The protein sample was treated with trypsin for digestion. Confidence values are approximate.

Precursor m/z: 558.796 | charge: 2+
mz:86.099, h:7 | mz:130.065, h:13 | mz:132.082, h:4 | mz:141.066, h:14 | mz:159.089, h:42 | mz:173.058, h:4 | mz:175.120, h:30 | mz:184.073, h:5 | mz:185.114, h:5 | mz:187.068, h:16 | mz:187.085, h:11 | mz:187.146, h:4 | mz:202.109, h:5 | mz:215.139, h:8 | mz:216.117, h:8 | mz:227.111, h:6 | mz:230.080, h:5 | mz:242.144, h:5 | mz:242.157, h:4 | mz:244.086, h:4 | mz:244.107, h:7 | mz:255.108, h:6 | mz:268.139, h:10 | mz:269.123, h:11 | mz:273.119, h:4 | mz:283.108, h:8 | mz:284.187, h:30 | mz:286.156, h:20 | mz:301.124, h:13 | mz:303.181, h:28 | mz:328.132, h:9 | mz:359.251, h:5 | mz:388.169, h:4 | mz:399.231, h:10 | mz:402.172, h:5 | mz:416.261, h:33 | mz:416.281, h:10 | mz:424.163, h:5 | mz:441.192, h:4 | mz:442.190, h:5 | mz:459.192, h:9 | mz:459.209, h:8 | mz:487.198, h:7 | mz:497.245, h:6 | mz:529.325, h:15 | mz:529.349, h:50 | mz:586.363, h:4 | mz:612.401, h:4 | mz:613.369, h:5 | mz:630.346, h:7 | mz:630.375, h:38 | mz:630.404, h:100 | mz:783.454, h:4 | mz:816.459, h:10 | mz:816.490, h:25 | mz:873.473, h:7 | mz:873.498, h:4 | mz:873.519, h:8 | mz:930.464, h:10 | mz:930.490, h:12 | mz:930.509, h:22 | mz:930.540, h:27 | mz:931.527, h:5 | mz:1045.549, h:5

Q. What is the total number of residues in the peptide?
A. Residues: 10.

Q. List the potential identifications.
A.
  ADGGWTLIQR	99%

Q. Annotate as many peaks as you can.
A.
ion	m/z
immonium L/I	86.099
int. DG	173.058
y1	175.120
b2	187.068
int. TL-CO	187.146
int. TL	215.139
int. GW-CO	216.117
int. DGG	230.080
b3	244.086
int. GW	244.107
a4	273.119
b4-H2O	283.108
y2-NH3	286.156
b4	301.124
y2	303.181
y3-NH3	399.231
y3	416.261
b5	487.198
y4	529.349
y5-H2O	612.401
y5-NH3	613.369
y5	630.404
y6	816.459
y7	873.498
y8	930.509
y8 isotope	931.527
y9	1045.549

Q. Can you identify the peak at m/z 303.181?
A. The ion observed at m/z 303.181 is y2. It represents the last 2 residues (QR), charge 1+.